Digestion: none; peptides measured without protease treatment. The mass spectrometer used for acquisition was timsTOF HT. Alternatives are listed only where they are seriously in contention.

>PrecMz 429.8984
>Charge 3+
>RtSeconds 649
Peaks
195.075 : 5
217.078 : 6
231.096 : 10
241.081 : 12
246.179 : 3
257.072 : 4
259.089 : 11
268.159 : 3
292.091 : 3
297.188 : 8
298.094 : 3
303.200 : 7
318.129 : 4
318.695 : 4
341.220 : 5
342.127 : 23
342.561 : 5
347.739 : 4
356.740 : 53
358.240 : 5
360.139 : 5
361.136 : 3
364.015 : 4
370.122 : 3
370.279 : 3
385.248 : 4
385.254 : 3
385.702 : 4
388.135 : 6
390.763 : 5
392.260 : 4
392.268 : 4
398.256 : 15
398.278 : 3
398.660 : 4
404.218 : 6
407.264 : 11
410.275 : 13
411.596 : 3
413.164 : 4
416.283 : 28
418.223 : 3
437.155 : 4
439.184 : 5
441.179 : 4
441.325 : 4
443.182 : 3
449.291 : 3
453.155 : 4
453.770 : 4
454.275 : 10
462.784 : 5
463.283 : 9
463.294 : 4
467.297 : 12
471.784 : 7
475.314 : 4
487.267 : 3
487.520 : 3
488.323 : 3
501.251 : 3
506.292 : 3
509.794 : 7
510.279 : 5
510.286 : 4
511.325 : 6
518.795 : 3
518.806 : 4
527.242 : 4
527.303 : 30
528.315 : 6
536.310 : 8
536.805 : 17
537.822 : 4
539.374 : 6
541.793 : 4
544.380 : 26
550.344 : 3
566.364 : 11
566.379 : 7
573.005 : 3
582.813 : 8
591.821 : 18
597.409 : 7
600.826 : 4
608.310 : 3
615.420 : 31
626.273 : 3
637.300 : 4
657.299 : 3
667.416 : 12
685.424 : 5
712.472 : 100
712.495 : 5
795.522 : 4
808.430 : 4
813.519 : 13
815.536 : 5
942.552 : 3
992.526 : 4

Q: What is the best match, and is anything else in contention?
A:
- SEEETPAKLGVK (0.99)

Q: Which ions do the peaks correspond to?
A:
mz,ion
217.078,b(2)
231.096,internal ET
241.081,internal EE-H2O
246.179,y(2)
259.089,internal EE
303.200,y(3)
318.129,a(3)
342.127,internal EET-H2O
356.740,y(7) 2+
360.139,internal EET
370.122,internal EEE-H2O
388.135,internal EEE
398.256,y(8)-H2O 2+
398.278,y(4)-H2O
407.264,y(8) 2+
410.275,internal PAKL
416.283,y(4)
462.784,y(9)-H2O 2+
467.297,internal PAKLG
471.784,y(9) 2+
527.303,y(10)-H2O 2+
536.310,y(10) 2+
544.380,y(5)
566.364,internal PAKLGV
591.821,y(11)-H2O 2+
600.826,y(11) 2+
615.420,y(6)
712.472,y(7)
795.522,y(8)-H2O
813.519,y(8)
942.552,y(9)

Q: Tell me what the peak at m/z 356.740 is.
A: What appears at m/z 356.740 is y(7) 2+, namely the last 7 residues (PAKLGVK), charge 2+.

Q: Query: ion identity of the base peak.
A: m/z 712.472 is due to y(7), that is, the last 7 residues (PAKLGVK), charge 1+.

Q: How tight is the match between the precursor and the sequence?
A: A theoretical m/z of 429.8979 puts the error at +1.2 ppm.